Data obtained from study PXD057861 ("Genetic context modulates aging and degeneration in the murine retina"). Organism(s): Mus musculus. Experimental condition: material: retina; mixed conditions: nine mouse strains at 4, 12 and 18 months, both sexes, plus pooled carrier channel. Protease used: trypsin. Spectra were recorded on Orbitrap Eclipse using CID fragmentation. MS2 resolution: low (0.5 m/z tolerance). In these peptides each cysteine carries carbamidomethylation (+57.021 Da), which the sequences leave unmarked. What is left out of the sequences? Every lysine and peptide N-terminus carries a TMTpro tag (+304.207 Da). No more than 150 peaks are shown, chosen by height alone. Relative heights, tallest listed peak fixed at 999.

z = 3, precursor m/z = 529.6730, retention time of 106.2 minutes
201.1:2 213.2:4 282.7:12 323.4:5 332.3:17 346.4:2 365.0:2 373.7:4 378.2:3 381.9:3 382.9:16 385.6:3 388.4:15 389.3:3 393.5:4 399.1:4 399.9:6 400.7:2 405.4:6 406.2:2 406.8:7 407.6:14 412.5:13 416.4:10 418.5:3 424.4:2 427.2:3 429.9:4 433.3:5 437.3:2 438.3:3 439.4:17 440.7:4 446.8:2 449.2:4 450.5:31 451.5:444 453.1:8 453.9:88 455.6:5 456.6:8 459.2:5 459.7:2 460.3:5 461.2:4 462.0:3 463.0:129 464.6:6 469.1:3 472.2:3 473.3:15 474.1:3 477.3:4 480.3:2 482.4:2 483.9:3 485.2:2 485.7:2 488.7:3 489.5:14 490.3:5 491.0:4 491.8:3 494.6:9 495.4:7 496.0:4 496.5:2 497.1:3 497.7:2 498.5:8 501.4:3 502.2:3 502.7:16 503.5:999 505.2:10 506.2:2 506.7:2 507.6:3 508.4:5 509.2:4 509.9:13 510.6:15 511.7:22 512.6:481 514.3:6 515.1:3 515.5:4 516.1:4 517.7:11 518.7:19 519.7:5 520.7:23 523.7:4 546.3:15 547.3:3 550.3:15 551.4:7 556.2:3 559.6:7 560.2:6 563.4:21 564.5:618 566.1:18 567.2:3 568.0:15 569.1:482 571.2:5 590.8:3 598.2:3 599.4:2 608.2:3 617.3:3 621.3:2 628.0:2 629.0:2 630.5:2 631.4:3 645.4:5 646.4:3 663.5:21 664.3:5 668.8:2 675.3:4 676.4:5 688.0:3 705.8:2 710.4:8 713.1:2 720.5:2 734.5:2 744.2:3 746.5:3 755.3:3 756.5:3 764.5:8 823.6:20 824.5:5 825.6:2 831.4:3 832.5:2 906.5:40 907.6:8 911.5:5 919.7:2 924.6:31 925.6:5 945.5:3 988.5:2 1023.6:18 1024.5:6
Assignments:
y1	451.5
y2	564.5
y3	663.5
b5	924.6
b5^2	463.0
b6^2	512.6
b7^2	569.1
b2-H2O	563.4
b5-H2O	906.5
b5-H2O^2	453.9
b6-H2O^2	503.5
y3 13C	664.3
b5-H2O 13C	907.6
b5 13C	925.6
Top hit: IYELTVLK - very high
Molecular formula: C63[13C]14H129N11[15N]4O19; Monoisotopic mass: 1585.9940 Da; Precursor mass error: +2.0 ppm; Explained intensity: 81%; Backbone bonds with an ion: 3 of 7; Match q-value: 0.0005; Observed mass: 1585.997 Da; Stretches of unproven order: I1-T5